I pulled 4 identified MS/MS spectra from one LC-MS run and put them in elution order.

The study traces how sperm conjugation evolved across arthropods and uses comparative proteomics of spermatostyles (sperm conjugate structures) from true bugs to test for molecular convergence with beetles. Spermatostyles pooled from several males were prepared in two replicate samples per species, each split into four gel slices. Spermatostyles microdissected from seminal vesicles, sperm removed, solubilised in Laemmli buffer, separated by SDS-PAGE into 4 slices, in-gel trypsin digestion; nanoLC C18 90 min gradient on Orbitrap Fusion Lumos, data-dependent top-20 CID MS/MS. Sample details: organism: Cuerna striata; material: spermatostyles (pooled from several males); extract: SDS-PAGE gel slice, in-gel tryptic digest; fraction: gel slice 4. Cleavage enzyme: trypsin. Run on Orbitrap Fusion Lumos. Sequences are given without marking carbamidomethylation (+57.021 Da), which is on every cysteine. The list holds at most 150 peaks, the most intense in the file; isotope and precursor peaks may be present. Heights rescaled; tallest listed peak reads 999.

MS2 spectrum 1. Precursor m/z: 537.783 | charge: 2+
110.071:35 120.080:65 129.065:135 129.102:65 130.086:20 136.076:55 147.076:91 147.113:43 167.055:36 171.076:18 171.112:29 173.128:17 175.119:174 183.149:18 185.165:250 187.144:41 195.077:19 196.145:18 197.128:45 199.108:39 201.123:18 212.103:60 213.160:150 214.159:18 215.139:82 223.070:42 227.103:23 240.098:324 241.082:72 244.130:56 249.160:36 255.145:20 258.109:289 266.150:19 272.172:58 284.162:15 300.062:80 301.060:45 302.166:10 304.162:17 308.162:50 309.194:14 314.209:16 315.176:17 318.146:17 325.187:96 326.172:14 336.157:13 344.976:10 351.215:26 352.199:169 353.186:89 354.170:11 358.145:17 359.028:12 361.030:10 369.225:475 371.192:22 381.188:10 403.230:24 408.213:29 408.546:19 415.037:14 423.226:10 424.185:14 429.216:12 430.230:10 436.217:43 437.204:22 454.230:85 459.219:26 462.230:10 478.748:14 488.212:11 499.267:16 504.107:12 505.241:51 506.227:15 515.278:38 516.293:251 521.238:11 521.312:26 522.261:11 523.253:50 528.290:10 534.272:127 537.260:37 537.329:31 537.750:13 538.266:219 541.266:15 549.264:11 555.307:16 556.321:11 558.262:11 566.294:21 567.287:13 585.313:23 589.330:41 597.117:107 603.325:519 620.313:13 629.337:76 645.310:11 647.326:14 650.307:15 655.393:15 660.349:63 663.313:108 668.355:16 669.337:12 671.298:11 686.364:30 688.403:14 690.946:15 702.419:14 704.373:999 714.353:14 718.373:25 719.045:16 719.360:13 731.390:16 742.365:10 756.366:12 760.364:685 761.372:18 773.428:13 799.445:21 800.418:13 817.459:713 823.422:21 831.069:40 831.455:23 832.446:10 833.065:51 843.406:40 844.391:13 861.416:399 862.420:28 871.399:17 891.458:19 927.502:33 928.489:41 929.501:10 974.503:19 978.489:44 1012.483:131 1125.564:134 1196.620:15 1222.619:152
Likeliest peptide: EQITSFPPR
Reliability: confident, 99%
Bond coverage: 7 of 8
Fragment annotation: 175.119 is y1, 272.172 is y2, 369.225 is y3, 516.293 is y4, 603.325 is y5, 302.166 is y5++, 704.373 is y6, 817.459 is y7, 258.109 is b2, 371.192 is b3, 255.145 is y2-NH3, 351.215 is y3-H2O, 352.199 is y3-NH3, 499.267 is y4-NH3, 585.313 is y5-H2O, 686.364 is y6-H2O, 799.445 is y7-H2O, 927.502 is y8-H2O, 928.489 is y8-NH3, 240.098 is b2-H2O, 241.082 is b2-NH3, 353.186 is b3-H2O, 354.170 is b3-NH3, 454.230 is b4-H2O, 541.266 is b5-H2O, 187.144 is internal-IT-CO, 197.128 is internal-IT-H2O, 215.139 is internal-IT, 318.146 is internal-TSF-H2O, 336.157 is internal-TSF, 429.216 is internal-SFPP, 430.230 is internal-QITS, 120.080 is imm. F

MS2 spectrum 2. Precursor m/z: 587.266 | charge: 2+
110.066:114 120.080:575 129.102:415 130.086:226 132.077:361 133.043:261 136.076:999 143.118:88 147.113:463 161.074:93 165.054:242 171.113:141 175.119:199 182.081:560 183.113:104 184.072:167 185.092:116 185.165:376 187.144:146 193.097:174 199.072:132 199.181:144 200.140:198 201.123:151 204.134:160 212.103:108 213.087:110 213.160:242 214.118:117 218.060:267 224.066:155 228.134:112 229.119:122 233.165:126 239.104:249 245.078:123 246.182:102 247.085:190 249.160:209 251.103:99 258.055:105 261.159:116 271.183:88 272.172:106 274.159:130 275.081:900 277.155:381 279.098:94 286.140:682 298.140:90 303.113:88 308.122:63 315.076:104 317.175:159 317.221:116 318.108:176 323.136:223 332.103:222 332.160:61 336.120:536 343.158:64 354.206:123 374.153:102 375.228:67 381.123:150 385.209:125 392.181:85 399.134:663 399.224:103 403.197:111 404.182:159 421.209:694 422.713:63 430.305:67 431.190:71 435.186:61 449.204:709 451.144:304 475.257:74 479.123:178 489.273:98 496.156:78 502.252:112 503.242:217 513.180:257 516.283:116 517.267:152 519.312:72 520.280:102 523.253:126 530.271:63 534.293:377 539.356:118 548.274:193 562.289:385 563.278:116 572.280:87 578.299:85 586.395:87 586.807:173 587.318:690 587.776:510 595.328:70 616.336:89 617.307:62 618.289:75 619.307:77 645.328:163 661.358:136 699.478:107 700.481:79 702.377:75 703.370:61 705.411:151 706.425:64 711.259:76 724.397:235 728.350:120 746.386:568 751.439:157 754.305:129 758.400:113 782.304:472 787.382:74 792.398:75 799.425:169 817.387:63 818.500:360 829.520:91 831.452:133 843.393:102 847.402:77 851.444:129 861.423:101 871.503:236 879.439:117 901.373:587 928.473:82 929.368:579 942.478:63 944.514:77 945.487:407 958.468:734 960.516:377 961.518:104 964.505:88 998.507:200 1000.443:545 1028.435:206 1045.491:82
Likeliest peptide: LGDYLVNCGY
Reliability: confident, 99%
Bond coverage: 8 of 9; Protein: Profilin (g.13870, A0A1B6GYU7); Location: 117-126
Fragment annotation: 182.081 is y1, 239.104 is y2, 399.134 is y3, 513.180 is y4, 171.113 is b2, 286.140 is b3, 449.204 is b4, 562.289 is b5, 661.358 is b6, 381.123 is y3-H2O, 496.156 is y4-NH3, 431.190 is b4-H2O, 143.118 is a2, 421.209 is a4, 534.293 is a5, 133.043 is imm. C(cam), 136.076 is imm. Y
Probable second peptide in the scan: EDVELGVLIGK [z=2] - 147.113 is y1, 204.134 is y2, 245.078 is b2, 317.221 is y3, 430.305 is y4, 586.395 is y6, 699.478 is y7

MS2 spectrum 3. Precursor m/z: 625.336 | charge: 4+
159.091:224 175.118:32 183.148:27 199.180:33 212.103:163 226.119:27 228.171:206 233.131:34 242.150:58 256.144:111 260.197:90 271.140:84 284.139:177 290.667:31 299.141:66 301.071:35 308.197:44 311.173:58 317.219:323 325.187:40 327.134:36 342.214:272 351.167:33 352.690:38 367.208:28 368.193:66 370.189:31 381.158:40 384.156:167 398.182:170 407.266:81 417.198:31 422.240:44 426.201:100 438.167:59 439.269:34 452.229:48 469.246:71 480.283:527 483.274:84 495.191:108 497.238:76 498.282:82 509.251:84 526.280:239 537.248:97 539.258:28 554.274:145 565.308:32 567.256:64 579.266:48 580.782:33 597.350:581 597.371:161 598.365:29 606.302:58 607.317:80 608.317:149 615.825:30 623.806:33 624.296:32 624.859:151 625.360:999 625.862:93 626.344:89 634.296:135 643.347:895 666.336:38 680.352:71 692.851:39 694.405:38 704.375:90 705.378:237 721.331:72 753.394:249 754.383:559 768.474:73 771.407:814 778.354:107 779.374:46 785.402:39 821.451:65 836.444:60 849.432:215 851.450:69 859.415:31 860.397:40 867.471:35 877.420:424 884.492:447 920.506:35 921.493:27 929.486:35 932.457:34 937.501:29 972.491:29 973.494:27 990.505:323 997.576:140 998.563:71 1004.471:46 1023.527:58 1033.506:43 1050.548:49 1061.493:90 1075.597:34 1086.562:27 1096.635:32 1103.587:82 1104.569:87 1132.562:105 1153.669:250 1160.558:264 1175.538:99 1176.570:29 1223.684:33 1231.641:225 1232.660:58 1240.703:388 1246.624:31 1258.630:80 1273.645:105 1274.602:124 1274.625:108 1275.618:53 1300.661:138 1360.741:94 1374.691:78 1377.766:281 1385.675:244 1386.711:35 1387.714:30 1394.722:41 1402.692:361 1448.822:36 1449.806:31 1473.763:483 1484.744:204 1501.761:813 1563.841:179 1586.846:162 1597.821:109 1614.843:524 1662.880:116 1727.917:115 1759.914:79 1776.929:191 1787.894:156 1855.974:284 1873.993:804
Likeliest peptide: VKNPWPNVDAHSGVLLQYYGLK
Reliability: confident, 98%
Bond coverage: 19 of 21
Fragment annotation: 260.197 is y2, 317.219 is y3, 480.283 is y4, 643.347 is y5, 771.407 is y6, 884.492 is y7, 997.576 is y8, 1096.635 is y9, 1153.669 is y10, 1240.703 is y11, 1377.766 is y12, 1448.822 is y13, 1563.841 is y14, 1662.880 is y15, 1776.929 is y16, 1873.993 is y17, 937.501 is y17++, 228.171 is b2, 342.214 is b3, 439.269 is b4, 836.444 is b7, 1050.548 is b9, 1258.630 is b11, 1402.692 is b13, 1501.761 is b14, 1614.843 is b15, 1727.917 is b16, 1855.974 is b17, 754.383 is y6-NH3, 867.471 is y7-NH3, 1223.684 is y11-NH3, 1360.741 is y12-NH3, 1759.914 is y16-NH3, 325.187 is b3-NH3, 422.240 is b4-NH3, 608.317 is b5-NH3, 705.378 is b6-NH3, 1033.506 is b9-NH3, 1103.587 is b10-H2O, 1104.569 is b10-NH3, 1385.675 is b13-NH3, 692.851 is b13-H2O++, 1484.744 is b14-NH3, 1597.821 is b15-NH3, 1374.691 is a13, 1473.763 is a14, 1586.846 is a15, 212.103 is internal-NP, 242.150 is internal-LQ, 256.144 is internal-PW-CO, 284.139 is internal-PW, 299.141 is internal-YY-CO, 311.173 is internal-PNV, 327.134 is internal-YY, 384.156 is internal-YYG, 398.182 is internal-NPW, 426.201 is internal-PNVD, 497.238 is internal-YYGL, 526.280 is internal-KNPW, 634.296 is internal-PNVDAH, 159.091 is imm. W

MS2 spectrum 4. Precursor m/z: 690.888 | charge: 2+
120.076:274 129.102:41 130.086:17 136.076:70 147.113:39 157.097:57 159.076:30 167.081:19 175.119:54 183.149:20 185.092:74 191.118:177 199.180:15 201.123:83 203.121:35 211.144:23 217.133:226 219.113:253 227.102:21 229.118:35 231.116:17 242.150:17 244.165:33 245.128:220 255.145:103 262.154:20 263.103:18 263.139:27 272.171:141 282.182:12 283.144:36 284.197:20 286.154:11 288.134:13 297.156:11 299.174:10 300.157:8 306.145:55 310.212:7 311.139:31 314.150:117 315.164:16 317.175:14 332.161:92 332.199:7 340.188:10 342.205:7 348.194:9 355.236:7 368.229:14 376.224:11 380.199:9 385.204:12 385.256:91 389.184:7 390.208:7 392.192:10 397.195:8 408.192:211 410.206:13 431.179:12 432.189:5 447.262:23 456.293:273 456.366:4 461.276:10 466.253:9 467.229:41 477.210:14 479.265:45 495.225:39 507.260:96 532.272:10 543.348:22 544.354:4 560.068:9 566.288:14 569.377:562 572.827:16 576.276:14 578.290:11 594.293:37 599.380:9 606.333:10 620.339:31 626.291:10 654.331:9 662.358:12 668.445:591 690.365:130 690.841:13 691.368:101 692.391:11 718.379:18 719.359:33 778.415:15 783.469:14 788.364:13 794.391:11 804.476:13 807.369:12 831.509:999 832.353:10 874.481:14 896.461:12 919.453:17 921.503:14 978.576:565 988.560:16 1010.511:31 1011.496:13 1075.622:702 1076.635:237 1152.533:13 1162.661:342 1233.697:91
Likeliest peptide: FASPFYVIALPR
Reliability: confident, 99%
Bond coverage: 11 of 11; Protein: Lipocalin/cytosolic fatty-acid binding domain-containing protein (g.9094, A0A1B6EX01); Location: 42-53
Fragment annotation: 175.119 is y1, 272.171 is y2, 385.256 is y3, 456.293 is y4, 569.377 is y5, 668.445 is y6, 831.509 is y7, 978.576 is y8, 1075.622 is y9, 1162.661 is y10, 1233.697 is y11, 219.113 is b2, 306.145 is b3, 255.145 is y2-NH3, 368.229 is y3-NH3, 572.827 is y10-H2O++, 288.134 is b3-H2O, 794.391 is b7-H2O, 191.118 is a2, 157.097 is internal-SP-CO, 159.076 is internal-AS, 167.081 is internal-SP-H2O, 183.149 is internal-LP-CO, 185.092 is internal-SP, 211.144 is internal-LP, 217.133 is internal-PF-CO, 245.128 is internal-PF, 263.139 is internal-YV, 282.182 is internal-ALP, 283.144 is internal-FY-CO, 284.197 is internal-VIA, 311.139 is internal-FY, 314.150 is internal-SPF-H2O, 332.161 is internal-SPF, 376.224 is internal-YVI, 408.192 is internal-PFY, 410.206 is internal-FYV, 447.262 is internal-YVIA, 495.225 is internal-SPFY, 507.260 is internal-PFYV, 136.076 is imm. Y